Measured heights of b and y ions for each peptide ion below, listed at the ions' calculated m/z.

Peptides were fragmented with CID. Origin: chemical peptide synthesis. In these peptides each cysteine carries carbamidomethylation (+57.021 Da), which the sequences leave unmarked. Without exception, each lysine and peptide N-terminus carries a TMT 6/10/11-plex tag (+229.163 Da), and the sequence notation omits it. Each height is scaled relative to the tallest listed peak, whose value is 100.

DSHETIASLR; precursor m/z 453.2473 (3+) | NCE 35
175.119	5	y1
280.182	3	y5++
285.148	45	b3++
288.203	4	y2
345.197	29	b1
349.669	100	b4++
375.235	27	y3
395.227	5	y7++
400.193	92	b5++
432.229	15	b2
446.272	75	y4
492.253	23	b7++
507.272	39	y9++
535.769	3	b8++
559.356	38	y5
569.288	35	b3
592.311	21	b9++
660.404	69	y6
698.331	8	b4
789.446	14	y7

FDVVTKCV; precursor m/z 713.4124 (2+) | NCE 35
377.239	15	b1
492.266	100	b2
574.858	34	b6++
591.334	30	b3
635.375	22	y3
654.873	23	b7++
690.402	29	b4
736.422	38	y4
791.450	10	b5
835.491	39	y5
934.559	75	y6
1049.586	28	y7
1148.708	1	b6

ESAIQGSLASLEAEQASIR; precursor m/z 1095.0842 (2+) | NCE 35
359.213	19	b1
375.235	2	y3
446.245	25	b2
517.282	53	b3
552.288	1	y10++
574.331	26	y5
630.366	53	b4
703.373	13	y6
758.425	59	b5
774.410	51	y7
780.405	2	y15++
815.446	24	b6
836.947	2	y16++
902.478	36	b7
903.453	37	y8
915.981	4	y18++
1015.562	41	b8
1016.537	36	y9
1103.569	32	y10
1173.631	17	b10
1174.606	61	y11
1286.715	11	b11
1287.690	32	y12
1374.722	32	y13
1415.758	54	b12
1431.744	100	y14
1486.795	13	b13
1559.802	61	y15
1615.838	28	b14
1672.886	28	y16
1743.896	19	b15
1814.933	13	b16
1830.956	28	y18
1901.965	3	b17